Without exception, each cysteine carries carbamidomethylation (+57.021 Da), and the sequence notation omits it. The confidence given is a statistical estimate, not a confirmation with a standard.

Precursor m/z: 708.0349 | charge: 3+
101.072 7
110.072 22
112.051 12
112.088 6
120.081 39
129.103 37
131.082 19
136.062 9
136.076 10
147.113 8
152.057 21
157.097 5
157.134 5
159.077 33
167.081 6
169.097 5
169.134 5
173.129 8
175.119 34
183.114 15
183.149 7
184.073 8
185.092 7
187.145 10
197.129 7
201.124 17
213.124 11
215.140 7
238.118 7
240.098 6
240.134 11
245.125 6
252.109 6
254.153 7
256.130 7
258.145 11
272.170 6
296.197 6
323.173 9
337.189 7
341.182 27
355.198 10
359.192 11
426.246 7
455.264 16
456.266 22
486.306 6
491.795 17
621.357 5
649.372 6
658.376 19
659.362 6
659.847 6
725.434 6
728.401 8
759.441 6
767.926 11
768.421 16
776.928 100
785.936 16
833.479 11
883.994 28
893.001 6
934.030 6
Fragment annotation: -
Peptide call: no reliable match
Precursor neutral mass: 2121.083 Da

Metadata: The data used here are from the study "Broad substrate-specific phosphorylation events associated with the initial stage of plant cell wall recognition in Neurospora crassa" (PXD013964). Sample source (organism): Neurospora crassa. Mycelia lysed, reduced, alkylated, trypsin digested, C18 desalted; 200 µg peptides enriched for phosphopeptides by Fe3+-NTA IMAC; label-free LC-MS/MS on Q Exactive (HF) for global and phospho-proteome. The sample: strain: FGSC 2489; genotype: wild type; medium: Vogel's salts, pre-grown on 2% sucrose; treatment: D-xylose; dose: 2 mM; time: 2 minute; extract: IMAC phosphopeptide enrichment.